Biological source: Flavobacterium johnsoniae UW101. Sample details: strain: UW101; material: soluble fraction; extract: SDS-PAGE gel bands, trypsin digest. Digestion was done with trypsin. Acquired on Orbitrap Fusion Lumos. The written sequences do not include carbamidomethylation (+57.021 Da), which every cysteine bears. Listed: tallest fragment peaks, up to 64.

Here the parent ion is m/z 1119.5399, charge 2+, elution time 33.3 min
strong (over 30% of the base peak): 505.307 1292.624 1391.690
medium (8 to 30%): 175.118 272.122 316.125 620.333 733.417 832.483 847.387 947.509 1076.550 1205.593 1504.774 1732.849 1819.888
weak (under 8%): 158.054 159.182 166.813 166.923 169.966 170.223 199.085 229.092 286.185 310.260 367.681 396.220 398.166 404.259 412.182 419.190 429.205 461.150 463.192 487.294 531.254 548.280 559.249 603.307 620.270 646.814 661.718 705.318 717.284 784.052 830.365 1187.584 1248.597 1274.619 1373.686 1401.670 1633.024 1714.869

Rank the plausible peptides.
AAEFSGGNLVSEEDVIDTTKR (very strong)

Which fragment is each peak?
y1 = 175.12, y3 = 404.26, y4 = 505.31, y5 = 620.33, y6 = 733.42, y7 = 832.48, y8 = 947.51, y9 = 1076.55, y10 = 1205.59, y11 = 1292.62, y11++ = 646.81, y12 = 1391.69, y13 = 1504.77, y16 = 1732.85, y17 = 1819.89, b3 = 272.12, b4 = 419.19, b7 = 620.27, b9 = 847.39, y2-NH3 = 286.19, y4-H2O = 487.29, y10-H2O = 1187.58, y11-H2O = 1274.62, y12-H2O = 1373.69, b8-NH3 = 717.28, b9-NH3 = 830.37, int(GGN) = 229.09, int(SGGN) = 316.13, int(SEED) = 461.15

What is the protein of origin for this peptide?
DNA topoisomerase (ATP-hydrolyzing) (Fjoh_2473, A5FH12), residues 139 to 159.

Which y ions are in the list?
y1, y3, y4, y5, y6, y7, y8, y9, y10, y11, y12, y13, y16 and y17.

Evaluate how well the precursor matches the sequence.
Taking 1119.5479 as the calculated m/z, the error equals -7.1 ppm.